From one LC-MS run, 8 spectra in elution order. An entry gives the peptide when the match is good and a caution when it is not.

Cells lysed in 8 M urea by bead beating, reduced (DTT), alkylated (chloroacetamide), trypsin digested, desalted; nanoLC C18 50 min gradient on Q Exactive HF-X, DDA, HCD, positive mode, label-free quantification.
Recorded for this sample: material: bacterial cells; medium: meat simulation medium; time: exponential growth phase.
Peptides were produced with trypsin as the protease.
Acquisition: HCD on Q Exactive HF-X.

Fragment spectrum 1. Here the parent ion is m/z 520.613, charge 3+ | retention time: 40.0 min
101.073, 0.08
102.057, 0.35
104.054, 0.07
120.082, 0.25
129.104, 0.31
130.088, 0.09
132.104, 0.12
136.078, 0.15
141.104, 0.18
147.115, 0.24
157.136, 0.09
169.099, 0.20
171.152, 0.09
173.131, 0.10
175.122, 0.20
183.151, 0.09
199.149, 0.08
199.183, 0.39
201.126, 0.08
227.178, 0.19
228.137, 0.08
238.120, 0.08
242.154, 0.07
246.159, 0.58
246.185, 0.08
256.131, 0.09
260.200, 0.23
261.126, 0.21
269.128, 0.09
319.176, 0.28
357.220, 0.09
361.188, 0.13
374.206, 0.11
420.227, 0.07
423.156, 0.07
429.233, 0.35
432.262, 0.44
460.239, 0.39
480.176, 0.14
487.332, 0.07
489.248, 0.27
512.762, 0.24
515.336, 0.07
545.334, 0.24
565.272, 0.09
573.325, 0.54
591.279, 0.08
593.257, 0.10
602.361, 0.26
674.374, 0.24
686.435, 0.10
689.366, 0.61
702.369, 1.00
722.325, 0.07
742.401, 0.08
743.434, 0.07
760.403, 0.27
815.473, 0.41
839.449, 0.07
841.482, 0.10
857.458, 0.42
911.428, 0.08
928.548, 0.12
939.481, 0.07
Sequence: RMTALEPASLQDAR picked at isotope +1 (almost certain)
Formula: C64H111N21O22S
Calculated monoisotopic mass: 1557.7933 Da
Annotation:
y1: 175.122
y2: 246.159
y3: 361.188
y4: 489.248
y6: 689.366
y7: 760.403
y8: 857.458
y8++: 429.233
b4: 460.239
b5: 573.325
b6: 702.369
y8-H2O: 839.449
y8-H2O++: 420.227
b9-H2O: 939.481
a6: 674.374
int(PA-CO): 141.104
int(PA): 169.099
int(SL-CO): 173.131
int(SL): 201.126
int(PAS-H2O): 238.120
int(LQ): 242.154
int(PAS): 256.131
immonium Q: 101.073
immonium E: 102.057
immonium M: 104.054

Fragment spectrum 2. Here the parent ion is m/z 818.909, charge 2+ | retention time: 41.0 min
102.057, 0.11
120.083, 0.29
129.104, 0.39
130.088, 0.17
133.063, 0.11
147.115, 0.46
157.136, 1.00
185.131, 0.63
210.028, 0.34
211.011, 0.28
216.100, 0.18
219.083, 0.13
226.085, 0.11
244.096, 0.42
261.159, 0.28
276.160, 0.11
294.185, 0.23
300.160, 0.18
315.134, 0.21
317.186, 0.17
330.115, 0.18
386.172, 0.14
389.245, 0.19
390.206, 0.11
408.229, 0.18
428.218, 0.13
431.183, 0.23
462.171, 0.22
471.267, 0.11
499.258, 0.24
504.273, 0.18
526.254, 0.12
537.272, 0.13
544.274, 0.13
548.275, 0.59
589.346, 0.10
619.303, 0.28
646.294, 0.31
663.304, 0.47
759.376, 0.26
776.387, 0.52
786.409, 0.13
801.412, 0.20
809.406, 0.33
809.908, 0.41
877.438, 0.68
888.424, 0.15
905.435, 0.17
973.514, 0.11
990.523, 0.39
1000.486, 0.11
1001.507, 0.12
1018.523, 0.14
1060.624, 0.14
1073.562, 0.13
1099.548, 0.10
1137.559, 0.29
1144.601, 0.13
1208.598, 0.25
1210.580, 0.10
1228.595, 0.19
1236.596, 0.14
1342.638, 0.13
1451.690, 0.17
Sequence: EQNELRTEVENFK picked at isotope +1 (more likely than not)
Annotation:
y1: 147.115
y2: 294.185
y3: 408.229
y4: 537.272
b8: 1000.486
b9: 1099.548
b10: 1228.595
b11: 1342.638
y1-H2O: 129.104
y1-NH3: 130.088
b10-H2O: 1210.580
b11-NH3++: 663.304
a1: 102.057
p-H2O++: 809.406
p-NH3++: 809.908
immonium F: 120.083

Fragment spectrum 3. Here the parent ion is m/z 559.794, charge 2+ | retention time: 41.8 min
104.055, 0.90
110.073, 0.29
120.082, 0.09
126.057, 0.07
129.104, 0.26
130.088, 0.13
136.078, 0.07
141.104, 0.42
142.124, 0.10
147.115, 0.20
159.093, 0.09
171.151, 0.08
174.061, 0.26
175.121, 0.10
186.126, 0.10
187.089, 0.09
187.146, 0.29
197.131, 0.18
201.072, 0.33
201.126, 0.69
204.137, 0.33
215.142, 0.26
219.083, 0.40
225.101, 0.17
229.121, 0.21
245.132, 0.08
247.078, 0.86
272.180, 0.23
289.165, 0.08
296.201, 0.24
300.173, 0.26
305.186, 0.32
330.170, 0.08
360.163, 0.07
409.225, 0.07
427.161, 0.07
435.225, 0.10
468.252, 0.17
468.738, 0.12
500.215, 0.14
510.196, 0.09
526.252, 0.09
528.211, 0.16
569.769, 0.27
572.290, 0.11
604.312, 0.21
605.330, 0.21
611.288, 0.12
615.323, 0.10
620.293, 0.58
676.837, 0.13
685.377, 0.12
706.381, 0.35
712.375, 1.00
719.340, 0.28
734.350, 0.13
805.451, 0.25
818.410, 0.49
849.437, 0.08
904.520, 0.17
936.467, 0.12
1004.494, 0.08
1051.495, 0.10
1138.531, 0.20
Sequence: IWVDSVENR picked at isotope +1 (highly likely)
Formula: C49H76N14O16
Calculated monoisotopic mass: 1116.5564 Da
Annotation:
y1: 175.121
y2: 289.165
y5: 604.312
y6: 719.340
y7: 818.410
y8: 1004.494
b2: 300.173
a2: 272.180
immonium W: 159.093

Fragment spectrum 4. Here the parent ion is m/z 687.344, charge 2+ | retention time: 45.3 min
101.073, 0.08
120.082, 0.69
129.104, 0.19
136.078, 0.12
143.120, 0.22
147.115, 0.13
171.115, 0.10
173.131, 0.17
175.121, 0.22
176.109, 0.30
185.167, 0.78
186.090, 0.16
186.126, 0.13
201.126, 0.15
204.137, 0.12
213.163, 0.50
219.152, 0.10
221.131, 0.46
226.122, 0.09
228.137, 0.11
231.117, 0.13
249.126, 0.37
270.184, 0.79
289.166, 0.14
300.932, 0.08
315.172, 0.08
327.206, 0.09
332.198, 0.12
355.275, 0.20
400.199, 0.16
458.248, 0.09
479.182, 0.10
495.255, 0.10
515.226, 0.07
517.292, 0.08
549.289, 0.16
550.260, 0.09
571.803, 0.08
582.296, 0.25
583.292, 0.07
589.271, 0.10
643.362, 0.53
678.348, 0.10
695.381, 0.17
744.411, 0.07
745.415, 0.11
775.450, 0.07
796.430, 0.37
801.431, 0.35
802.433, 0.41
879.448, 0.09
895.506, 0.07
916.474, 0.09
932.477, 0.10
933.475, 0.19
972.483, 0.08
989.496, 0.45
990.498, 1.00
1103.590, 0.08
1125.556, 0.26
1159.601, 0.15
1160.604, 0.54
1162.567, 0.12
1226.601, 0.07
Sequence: FTS[Formyl]DVTLSYQGK (highly likely)
Formula: C61H92N14O22
Calculated monoisotopic mass: 1372.6511 Da
Annotation:
y1: 147.115
y2: 204.137
y3: 332.198
y5: 582.296
y6: 695.381
y7: 796.430
y8: 895.506
y10: 1125.556
y11: 1226.601
b2: 249.126
b4: 479.182
y1-H2O: 129.104
y2-H2O: 186.126
y3-NH3: 315.172
y6-NH3: 678.348
b2-H2O: 231.117
a2: 221.131
immonium Q: 101.073
immonium F: 120.082
immonium Y: 136.078

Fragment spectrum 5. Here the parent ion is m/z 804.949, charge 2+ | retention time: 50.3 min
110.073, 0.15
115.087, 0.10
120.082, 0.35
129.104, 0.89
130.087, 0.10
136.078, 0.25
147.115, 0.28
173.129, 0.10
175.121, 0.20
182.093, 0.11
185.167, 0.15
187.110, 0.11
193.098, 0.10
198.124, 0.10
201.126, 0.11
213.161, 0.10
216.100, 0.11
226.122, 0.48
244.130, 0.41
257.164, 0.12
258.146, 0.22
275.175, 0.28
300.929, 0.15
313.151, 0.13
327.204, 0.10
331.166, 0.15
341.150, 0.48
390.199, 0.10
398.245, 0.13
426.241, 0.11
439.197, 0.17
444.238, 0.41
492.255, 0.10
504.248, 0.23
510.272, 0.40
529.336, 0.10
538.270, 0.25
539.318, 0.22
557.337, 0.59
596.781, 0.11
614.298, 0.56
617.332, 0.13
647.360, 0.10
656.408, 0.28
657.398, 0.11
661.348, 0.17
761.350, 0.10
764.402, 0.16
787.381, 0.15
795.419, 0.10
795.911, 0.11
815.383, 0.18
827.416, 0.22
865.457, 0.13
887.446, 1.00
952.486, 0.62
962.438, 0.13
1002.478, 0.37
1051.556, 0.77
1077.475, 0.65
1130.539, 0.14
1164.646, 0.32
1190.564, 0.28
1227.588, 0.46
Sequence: LSDKIVSTFLNDQK picked at isotope +1 (almost certain)
Formula: C71H118N18O24
Calculated monoisotopic mass: 1606.8566 Da
Annotation:
y1: 147.115
y2: 275.175
y3: 390.199
y4: 504.248
y5: 617.332
y6: 764.402
y7: 865.457
y8: 952.486
y9: 1051.556
y10: 1164.646
b2: 201.126
b5: 557.337
b6: 656.408
y1-H2O: 129.104
y1-NH3: 130.087
y2-H2O: 257.164
y2-NH3: 258.146
b4-H2O: 426.241
a2: 173.129
int(SDK): 331.166
immonium F: 120.082

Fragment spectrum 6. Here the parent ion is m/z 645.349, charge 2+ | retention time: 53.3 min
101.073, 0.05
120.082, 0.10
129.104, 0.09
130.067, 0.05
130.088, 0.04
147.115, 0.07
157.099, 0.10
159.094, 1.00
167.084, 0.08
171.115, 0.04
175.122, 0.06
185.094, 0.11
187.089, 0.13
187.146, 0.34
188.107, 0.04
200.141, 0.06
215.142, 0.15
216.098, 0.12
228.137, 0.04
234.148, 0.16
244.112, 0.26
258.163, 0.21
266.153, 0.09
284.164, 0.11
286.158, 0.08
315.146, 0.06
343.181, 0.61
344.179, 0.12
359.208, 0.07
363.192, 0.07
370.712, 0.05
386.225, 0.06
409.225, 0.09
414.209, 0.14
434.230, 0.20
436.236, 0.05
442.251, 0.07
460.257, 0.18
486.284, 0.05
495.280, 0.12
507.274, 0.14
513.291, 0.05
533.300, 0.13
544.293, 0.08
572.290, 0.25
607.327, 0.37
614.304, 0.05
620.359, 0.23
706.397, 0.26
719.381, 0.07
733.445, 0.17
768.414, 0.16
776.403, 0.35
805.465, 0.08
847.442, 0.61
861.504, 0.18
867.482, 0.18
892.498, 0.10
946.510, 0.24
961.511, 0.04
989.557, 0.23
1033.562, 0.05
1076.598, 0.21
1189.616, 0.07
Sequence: VGWVAGWVAESK picked at isotope +1 (almost certain)
Formula: C61H89N15O16
Calculated monoisotopic mass: 1287.6612 Da
Annotation:
y1: 147.115
y2: 234.148
y3: 363.192
y4: 434.230
y5: 533.300
y6: 719.381
y7: 776.403
y8: 847.442
y9: 946.510
y11: 1189.616
b2: 157.099
b3: 343.181
b4: 442.251
b5: 513.291
y1-NH3: 130.088
b5-H2O: 495.280
a2: 129.104
int(VA): 171.115
int(VAG): 228.137
int(GW): 244.112
int(WV-CO): 258.163
int(WV): 286.158
immonium W: 159.094

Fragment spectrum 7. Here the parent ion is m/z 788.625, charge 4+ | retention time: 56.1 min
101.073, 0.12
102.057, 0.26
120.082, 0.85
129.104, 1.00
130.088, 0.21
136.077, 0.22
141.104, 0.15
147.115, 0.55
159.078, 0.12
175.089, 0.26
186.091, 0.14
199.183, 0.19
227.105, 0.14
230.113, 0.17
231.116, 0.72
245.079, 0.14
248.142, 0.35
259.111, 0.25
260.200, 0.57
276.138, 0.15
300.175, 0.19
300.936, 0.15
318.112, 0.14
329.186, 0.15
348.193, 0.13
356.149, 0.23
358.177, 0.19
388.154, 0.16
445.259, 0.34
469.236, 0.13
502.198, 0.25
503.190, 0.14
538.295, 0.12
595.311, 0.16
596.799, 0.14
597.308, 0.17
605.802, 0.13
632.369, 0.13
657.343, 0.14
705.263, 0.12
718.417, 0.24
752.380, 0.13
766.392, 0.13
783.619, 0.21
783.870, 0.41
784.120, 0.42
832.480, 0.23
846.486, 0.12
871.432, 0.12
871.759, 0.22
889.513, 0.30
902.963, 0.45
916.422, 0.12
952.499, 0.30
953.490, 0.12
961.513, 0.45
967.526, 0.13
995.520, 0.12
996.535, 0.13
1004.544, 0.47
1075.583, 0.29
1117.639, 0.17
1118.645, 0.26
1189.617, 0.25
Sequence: QFEDW[Oxidation]MNSYKPEELFNADGSLKDELK picked at isotope +2 (more likely than not) or QFEDWM[Oxidation]NSYKPEELFNADGSLKDELK picked at isotope +2 (less likely) or QFEDWM[Oxidation]N[Deamidated]SYKPEELFNADGSLKDELK picked at isotope +1 (less likely)
Annotation for the first candidate:
y1: 147.115
y2: 260.200
y5: 632.369
y7: 832.480
y8: 889.513
y8++: 445.259
y9: 1004.544
y10: 1075.583
y10++: 538.295
y11: 1189.617
y11++: 595.311
y16++: 902.963
y20+++: 766.392
b2: 276.138
y1-H2O: 129.104
y1-NH3: 130.088
b2-NH3: 259.111
b3-NH3: 388.154
b4-H2O: 502.198
b4-NH3: 503.190
b5-NH3: 705.263
a1: 101.073
a2: 248.142
p-H2O++++: 783.619
p-NH3++++: 783.870
int(NA): 186.091
int(PE): 227.105
int(ED): 245.079
int(DW[Oxidation]): 318.112
int(PEE): 356.149
int(PEEL): 469.236
immonium E: 102.057
immonium F: 120.082
immonium Y: 136.077
p-NH3++++ M+1: 784.120

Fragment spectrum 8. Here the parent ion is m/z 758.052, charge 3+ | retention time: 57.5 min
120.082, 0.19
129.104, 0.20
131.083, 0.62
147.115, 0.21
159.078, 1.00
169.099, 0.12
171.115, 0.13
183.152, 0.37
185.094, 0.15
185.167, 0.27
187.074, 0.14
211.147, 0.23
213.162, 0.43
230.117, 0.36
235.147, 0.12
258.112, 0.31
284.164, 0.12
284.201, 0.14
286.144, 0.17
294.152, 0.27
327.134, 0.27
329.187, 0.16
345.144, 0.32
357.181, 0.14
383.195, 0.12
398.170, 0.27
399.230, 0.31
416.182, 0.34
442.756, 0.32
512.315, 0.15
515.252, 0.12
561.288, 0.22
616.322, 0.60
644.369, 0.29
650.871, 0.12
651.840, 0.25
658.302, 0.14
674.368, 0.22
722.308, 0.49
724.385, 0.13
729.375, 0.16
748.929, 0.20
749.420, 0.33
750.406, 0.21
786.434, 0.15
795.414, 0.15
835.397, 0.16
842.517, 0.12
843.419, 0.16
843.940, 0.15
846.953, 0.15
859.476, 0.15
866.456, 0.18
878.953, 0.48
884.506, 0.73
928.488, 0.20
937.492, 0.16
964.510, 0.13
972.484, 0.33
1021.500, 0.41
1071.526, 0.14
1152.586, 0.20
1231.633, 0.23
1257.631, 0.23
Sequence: SAADAVADITVSVVHLPSEDM[Oxidation]K picked at isotope +1 (almost certain)
Formula: C96H159N25O36S
Calculated monoisotopic mass: 2270.1100 Da
Annotation:
y1: 147.115
y2: 294.152
y6: 722.308
y7: 835.397
y9: 1071.526
y11: 1257.631
y13++: 729.375
y16++: 878.953
y17++: 928.488
b2: 159.078
b3: 230.117
b4: 345.144
b5: 416.182
b6: 515.252
y1-H2O: 129.104
y10-H2O: 1152.586
y16-CH4SO++: 846.953
b4-H2O: 327.134
b5-H2O: 398.170
a2: 131.083
int(AAD): 258.112
int(DAV): 286.144
int(ADAV): 357.181
int(VADI): 399.230